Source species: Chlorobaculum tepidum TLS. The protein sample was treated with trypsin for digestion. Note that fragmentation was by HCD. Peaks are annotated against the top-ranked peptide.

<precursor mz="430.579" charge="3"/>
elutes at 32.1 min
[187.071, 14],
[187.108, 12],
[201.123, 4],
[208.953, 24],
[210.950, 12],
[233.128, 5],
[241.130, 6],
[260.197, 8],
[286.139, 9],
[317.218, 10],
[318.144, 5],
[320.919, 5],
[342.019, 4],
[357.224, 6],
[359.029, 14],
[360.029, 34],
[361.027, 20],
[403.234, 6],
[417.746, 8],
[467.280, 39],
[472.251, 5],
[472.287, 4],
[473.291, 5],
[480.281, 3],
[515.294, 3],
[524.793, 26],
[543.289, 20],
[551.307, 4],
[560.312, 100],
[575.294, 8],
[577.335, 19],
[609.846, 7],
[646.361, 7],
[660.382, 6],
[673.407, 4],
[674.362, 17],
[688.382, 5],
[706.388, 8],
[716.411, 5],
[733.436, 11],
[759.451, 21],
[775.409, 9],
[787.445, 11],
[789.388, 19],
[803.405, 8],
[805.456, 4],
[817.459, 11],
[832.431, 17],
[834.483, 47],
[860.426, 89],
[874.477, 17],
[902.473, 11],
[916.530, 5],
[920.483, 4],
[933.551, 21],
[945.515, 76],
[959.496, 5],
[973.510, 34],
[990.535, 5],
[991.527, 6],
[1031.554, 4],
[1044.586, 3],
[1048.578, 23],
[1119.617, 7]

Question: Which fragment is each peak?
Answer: 187.071 = internal-AD | 201.123 = internal-VT | 260.197 = y2 | 286.139 = internal-VAD | 317.218 = y3 | 318.144 = internal-PYG | 357.224 = internal-VTR | 417.746 = y7++ | 467.280 = y8++ | 472.251 = internal-DVTR | 480.281 = y4 | 524.793 = y9++ | 551.307 = y10-H2O++ | 560.312 = y10++ | 577.335 = y5 | 609.846 = y11++ | 716.411 = y6-NH3 | 733.436 = y6 | 817.459 = y7-NH3 | 834.483 = y7 | 916.530 = y8-NH3 | 933.551 = y8 | 945.515 = a9 | 973.510 = b9 | 1031.554 = y9-NH3 | 1048.578 = y9 | 1119.617 = y10

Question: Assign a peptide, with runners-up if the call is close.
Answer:
- AVADVTRPYGIK 99%

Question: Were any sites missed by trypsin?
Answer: No site was missed.

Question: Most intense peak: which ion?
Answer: The m/z 560.312 peak is y10++, meaning the last 10 residues (ADVTRPYGIK), charge 2+.

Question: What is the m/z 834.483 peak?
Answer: It is y7 at m/z 834.483: the last 7 residues (TRPYGIK), charge 1+.